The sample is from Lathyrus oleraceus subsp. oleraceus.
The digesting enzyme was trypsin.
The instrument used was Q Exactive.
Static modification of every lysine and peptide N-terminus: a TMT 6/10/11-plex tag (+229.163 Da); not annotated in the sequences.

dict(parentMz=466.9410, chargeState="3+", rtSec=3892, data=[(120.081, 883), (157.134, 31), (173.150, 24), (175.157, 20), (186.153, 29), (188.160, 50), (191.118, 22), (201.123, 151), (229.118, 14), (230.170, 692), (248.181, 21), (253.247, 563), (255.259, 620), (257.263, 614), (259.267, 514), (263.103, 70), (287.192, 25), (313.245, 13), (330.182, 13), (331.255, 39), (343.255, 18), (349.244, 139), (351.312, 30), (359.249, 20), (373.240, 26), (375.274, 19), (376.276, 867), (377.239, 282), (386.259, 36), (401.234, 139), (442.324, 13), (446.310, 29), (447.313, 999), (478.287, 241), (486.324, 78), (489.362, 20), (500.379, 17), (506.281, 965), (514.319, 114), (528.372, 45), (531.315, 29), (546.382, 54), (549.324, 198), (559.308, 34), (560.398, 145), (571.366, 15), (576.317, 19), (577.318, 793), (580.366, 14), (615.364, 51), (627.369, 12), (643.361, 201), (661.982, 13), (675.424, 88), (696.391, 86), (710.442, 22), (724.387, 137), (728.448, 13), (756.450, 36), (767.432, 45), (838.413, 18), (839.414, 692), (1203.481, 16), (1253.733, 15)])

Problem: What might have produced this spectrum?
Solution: FEAFDLAK
Certainty: 99%

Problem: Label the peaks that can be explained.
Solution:
ion	m/z
y2+	447.313
b2+	506.281
imm(F)	120.081
y1+	376.276
b3+	577.318
tag ion	230.170
b5+	839.414
b1+	377.239
a2+	478.287
a3+	549.324
int(DL-CO)	201.123
y3+	560.398
a1+	349.244
b4+	724.387
y4+	675.424
a4+	696.391
int(FD)	263.103
b3-H2O+	559.308
y1-NH3+	359.249
int(DL)	229.118

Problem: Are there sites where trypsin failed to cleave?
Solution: There are none.

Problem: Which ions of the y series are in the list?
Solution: y1, y2, y3 and y4.

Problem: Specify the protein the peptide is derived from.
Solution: Convicilin (CVCB, P13919, Pisum sativum), residues 326 to 333 (not unique: other genes encoding it, 2).